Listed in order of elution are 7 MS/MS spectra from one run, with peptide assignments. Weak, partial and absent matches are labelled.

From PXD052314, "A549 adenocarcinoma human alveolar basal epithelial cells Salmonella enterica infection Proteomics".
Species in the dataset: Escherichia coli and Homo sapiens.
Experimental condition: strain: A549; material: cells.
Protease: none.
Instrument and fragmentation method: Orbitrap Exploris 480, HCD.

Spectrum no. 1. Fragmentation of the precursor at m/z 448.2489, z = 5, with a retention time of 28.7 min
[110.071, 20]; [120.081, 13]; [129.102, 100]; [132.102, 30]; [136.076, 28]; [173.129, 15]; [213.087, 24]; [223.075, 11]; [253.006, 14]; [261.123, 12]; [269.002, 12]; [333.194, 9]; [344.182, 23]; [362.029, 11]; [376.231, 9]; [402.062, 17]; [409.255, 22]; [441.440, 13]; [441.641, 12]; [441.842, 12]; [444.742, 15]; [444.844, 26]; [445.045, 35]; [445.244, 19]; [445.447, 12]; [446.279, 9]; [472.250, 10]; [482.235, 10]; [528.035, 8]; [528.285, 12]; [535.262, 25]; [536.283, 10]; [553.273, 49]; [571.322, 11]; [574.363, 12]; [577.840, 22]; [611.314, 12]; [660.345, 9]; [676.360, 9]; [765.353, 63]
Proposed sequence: KVMQKDSEKNM(ox)SIKKLWK
Match confidence: 40%
Competing matches: KVM(ox)QKDSEKNMSIKKLWK, probability 20%
Peak annotations (first sequence):
129.102,y1-H2O
333.194,y2
444.844,prec-NH3(5+)
445.045,prec-NH3(5+) isotope
445.244,prec-NH3(5+) 2nd isotope
445.447,prec-NH3(5+) 3rd isotope
446.279,y3
574.363,y4

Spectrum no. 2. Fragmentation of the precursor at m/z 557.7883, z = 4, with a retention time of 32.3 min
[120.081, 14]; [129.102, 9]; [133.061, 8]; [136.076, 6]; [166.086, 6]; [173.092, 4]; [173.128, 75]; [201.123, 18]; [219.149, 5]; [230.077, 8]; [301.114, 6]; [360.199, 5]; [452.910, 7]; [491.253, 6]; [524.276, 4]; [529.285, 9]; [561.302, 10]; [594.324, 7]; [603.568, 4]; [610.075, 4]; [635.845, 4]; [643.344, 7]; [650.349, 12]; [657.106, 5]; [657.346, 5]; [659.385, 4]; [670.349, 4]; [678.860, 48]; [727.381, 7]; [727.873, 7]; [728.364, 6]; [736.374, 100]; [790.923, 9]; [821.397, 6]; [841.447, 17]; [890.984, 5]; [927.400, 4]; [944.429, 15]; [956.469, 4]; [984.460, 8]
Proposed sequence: NDAFVTGEWGRAHKAEGKVR
Match confidence: 90%
Competing matches: n/a
Formula: C97H150N32O29
Precursor mass error: -0.2 ppm
Taxon: Homo sapiens
Residues the ladder does not order: N1-D2, G7-K14, A15-R20
Peak annotations:
120.081,Imm-F
230.077,b2
301.114,b3
561.302,y15(3+)
594.324,y16(3+)
643.344,y17(3+)
659.385,y6
790.923,y14(2+)
841.447,y15(2+)
890.984,y16(2+)

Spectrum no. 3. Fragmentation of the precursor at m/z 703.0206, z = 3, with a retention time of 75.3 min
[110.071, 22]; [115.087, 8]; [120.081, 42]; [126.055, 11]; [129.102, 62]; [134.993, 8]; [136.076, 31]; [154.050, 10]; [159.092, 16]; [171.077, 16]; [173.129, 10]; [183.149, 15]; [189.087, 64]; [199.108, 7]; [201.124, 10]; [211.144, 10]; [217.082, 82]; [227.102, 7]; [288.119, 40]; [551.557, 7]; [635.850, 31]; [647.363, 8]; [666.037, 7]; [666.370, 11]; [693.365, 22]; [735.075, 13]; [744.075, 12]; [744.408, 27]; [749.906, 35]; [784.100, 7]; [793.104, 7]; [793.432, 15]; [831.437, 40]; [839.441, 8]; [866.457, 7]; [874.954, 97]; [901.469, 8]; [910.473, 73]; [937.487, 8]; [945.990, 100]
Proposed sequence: SEAASYLDQISRYYITRA
Match confidence: 90%
Competing matches: n/a
Formula: C93H143N25O31
Precursor mass error: +0.8 ppm
Taxon: Homo sapiens
Residues the ladder does not order: S1-E2, Q9-A18
Peak annotations:
136.076,Imm-Y
173.129,int(IS-CO)
189.087,a2
201.124,int(IS)
217.082,b2
288.119,b3
635.850,y10(2+)
693.365,y11(2+)
749.906,y12(2+)
831.437,y13(2+)
874.954,y14(2+)
901.469,y15-H2O(2+)
910.473,y15(2+)
945.990,y16(2+)

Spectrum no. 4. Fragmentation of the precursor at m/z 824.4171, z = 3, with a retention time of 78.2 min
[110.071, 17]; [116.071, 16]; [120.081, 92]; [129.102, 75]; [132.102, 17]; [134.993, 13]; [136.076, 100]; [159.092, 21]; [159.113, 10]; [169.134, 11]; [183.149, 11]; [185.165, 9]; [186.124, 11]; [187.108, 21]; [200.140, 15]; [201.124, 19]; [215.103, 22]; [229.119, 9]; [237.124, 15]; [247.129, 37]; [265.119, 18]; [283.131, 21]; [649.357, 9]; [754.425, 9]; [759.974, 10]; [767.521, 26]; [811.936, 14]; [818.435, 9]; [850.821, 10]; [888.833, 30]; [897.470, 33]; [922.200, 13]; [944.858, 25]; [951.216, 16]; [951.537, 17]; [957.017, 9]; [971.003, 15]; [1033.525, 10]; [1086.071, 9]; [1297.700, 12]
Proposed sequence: AGWADKIQGRTIPIDGNFFTYT
Match confidence: 90%
Competing matches: n/a
Formula: C114H167N29O33
Precursor mass error: +0.6 ppm
Taxon: Homo sapiens
Residues the ladder does not order: A1-I12, P13-I14, G16-N17, F19-T20, Y21-T22
Peak annotations:
120.081,Imm-F
136.076,Imm-Y
159.092,Imm-W
201.124,int(ID-CO)
229.119,int(ID)
265.119,y2-H2O
283.131,y2
649.357,b12(2+)
754.425,b14(2+)
811.936,b15(2+)
897.470,b17(2+)
971.003,b18(2+)
1297.700,b12

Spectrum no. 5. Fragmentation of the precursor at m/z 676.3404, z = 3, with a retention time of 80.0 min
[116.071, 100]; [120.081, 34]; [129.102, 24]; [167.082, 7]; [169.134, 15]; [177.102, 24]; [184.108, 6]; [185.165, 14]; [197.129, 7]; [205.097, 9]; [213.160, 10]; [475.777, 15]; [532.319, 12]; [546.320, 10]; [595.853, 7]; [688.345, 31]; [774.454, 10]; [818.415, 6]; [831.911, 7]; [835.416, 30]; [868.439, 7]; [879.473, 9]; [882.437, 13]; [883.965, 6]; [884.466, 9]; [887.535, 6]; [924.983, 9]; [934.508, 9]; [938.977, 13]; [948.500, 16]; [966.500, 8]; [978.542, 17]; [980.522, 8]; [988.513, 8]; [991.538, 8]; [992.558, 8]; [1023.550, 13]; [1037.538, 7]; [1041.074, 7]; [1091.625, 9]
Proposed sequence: QMVTTDFQKIFPMGDRL
Match confidence: 90%
Competing matches: n/a
Formula: C90H143N23O26S2
Precursor mass error: -1.1 ppm
Taxon: Homo sapiens
Residues the ladder does not order: Q1-M2, V3-K9, P12-L17
Peak annotations:
120.081,Imm-F
688.345,y6
835.416,y7
884.466,y15(2+)
948.500,y8

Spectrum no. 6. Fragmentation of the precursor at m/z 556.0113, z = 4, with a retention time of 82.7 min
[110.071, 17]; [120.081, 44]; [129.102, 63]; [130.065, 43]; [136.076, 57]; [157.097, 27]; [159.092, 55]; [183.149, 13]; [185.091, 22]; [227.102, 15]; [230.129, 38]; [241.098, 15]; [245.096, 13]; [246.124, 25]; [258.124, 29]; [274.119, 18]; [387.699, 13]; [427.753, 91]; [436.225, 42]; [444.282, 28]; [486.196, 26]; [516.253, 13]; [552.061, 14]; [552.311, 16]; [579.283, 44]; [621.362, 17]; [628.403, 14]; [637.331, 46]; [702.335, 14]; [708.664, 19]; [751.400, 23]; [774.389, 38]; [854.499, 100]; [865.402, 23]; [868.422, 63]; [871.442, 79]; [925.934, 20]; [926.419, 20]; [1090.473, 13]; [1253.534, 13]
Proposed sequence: PSWDPFRDWYPHSRLFD
Match confidence: 90%
Competing matches: n/a
Formula: C106H137N27O27
Precursor mass error: -0.7 ppm
Taxon: Homo sapiens
Residues the ladder does not order: P5-Y10, S13-D17
Peak annotations:
110.071,Imm-H
120.081,Imm-F
136.076,Imm-Y
157.097,a2
159.092,Imm-W
185.091,b2
246.124,int(SW-CO)
274.119,int(SW)
387.699,y6(2+)
436.225,y7(2+)
486.196,b4
516.253,int(DPFR)
579.283,y13(3+)
637.331,y5
702.335,int(PFRDW)
708.664,y16(3+)
774.389,y6
865.402,int(PFRDWY)
868.422,y13(2+)
871.442,y7
925.934,y14(2+)

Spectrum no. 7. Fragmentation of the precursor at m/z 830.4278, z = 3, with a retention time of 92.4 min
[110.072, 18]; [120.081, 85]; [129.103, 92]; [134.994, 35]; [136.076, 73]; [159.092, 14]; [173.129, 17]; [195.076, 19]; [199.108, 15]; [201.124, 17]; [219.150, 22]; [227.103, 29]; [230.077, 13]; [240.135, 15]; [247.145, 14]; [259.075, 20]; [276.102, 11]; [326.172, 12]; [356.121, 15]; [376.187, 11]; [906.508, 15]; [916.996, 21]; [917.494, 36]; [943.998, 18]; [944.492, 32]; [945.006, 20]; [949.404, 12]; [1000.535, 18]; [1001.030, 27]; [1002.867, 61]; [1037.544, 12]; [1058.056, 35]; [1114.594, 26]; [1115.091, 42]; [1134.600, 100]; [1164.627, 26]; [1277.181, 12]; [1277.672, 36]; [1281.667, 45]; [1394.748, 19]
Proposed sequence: QM(ox)VTTDFQKIFPMGDRLYIGL
Match confidence: 90%
Competing matches: n/a
Formula: C113H177N27O32S2
Precursor mass error: +4.9 ppm
Taxon: Homo sapiens
Residues the ladder does not order: Q1-M2, T4-K9, G14-L21
Peak annotations:
120.081,Imm-F
136.076,Imm-Y
259.075,b2-NH3
276.102,b2
906.508,y8
949.404,b8-H2O
1037.544,y9
1058.056,y18(2+)
1134.600,y10
1281.667,y11
1394.748,y12